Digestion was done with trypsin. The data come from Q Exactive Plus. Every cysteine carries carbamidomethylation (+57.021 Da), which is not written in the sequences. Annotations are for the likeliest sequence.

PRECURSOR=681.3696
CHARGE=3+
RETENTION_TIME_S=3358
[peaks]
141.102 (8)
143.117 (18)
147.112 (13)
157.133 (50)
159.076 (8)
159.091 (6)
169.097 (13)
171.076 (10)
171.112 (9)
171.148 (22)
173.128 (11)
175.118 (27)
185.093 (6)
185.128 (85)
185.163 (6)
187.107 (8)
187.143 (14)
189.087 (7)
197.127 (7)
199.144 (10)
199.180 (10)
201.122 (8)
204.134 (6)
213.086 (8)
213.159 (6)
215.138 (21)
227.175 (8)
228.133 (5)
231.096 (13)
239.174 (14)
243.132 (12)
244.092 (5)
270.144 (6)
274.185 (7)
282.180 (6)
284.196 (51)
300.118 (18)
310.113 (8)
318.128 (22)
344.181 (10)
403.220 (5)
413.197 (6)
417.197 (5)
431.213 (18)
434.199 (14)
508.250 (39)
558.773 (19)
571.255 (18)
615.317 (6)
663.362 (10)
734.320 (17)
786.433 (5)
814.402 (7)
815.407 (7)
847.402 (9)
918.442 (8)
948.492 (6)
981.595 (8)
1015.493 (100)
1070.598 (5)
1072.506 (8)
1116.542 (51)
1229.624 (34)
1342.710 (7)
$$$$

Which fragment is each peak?
175.118 -> y1, 434.199 -> y4, 571.255 -> y5, 734.320 -> y6, 847.402 -> y7, 918.442 -> y8, 1015.493 -> y9, 508.250 -> y9²⁺, 1116.542 -> y10, 558.773 -> y10²⁺, 1229.624 -> y11, 615.317 -> y11²⁺, 1342.710 -> y12, 185.128 -> b2, 284.196 -> b3, 157.133 -> a2, 141.102 -> internal PA-CO, 169.097 -> internal PA, 171.076 -> internal ST-H2O, 171.148 -> internal VV-CO, 185.163 -> internal LV-CO, 187.107 -> internal VS, 187.143 -> internal IT-CO, 189.087 -> internal ST, 197.127 -> internal IT-H2O, 199.144 -> internal VV, 199.180 -> internal II-CO, 213.086 -> internal TE-H2O, 213.159 -> internal LV, 215.138 -> internal IT, 227.175 -> internal II, 231.096 -> internal TE, 243.132 -> internal EI, 270.144 -> internal TPA, 282.180 -> internal PAL, 300.118 -> internal STE-H2O, 318.128 -> internal STE, 344.181 -> internal TEI, 417.197 -> internal VSTE, 431.213 -> internal STEI

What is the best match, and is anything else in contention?
ALVVSTEIITPALYHGSDR - very strong, 99%